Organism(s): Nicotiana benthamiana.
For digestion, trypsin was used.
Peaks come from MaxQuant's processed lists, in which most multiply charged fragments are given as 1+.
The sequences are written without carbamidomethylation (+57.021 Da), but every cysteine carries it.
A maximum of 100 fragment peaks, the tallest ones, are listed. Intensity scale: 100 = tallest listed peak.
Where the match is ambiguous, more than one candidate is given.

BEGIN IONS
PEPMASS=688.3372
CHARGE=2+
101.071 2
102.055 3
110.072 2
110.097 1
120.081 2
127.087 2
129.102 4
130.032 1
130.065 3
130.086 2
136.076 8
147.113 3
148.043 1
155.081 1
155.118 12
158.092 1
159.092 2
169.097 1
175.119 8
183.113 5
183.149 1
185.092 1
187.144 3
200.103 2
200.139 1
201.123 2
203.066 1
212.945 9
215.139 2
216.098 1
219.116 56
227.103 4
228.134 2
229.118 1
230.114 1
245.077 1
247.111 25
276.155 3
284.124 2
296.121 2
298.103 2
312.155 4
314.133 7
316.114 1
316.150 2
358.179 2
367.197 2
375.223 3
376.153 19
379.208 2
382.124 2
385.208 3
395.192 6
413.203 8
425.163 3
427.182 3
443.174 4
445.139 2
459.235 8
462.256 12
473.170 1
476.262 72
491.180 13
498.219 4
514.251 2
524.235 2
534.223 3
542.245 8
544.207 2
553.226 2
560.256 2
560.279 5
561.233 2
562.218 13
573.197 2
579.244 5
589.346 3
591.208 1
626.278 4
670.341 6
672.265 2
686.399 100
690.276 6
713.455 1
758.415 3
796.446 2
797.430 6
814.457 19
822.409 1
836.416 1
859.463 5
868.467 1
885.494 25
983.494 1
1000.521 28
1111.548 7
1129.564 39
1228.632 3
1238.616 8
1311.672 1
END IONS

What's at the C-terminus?
R, that is, arginine.

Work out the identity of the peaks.
686.399 y_6; 476.262 y_4; 219.116 a_2; 1129.564 y_10; 1000.521 y_9; 247.111 b_2; 885.494 y_8; 376.153 b_3; 814.457 y_7; 562.218 b_5; 491.180 b_4; 459.235 y_4-NH3; 175.119 y_1; 1111.548 y_10-H2O; 797.430 y_7-NH3; 690.276 b_6; 183.113 b_2-CH4SO; 498.219 b_5-CH4SO; 312.155 b_3-CH4SO; 626.278 b_6-CH4SO; 534.223 a_5; 427.182 b_4-CH4SO; 589.346 y_5; 1228.632 y_11; 102.055 immonium E; 120.081 immonium F; 201.123 int VE-CO; 101.071 immonium Q; 127.087 int PG-CO; 200.103 int AQ; 379.208 y_3; 544.207 b_5-H2O; 672.265 b_6-H2O; 298.103 int EDA-H2O; 316.114 int EDA; 245.077 int ED; 158.092 y_1-NH3; 473.170 b_4-H2O; 229.118 int VE; 983.494 y_9-NH3; 836.416 b_8-CH4SO; 155.081 int PG; 868.467 y_8-NH3

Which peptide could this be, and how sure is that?
1) M[+15.9949]VEDAQPIPGFR: almost certain, 99%

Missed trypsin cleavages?
Zero missed sites.

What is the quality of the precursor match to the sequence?
The expected m/z is 688.3374, making the error -0.2 ppm.

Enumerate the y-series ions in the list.
y1, y3, y4, y5, y6, y7, y8, y9, y10 and y11.

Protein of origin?
peptidylprolyl isomerase (LOC104249736, A0A1U7YN43, Nicotiana sylvestris), residues 139 to 150; number of other genes with the same peptide: 2.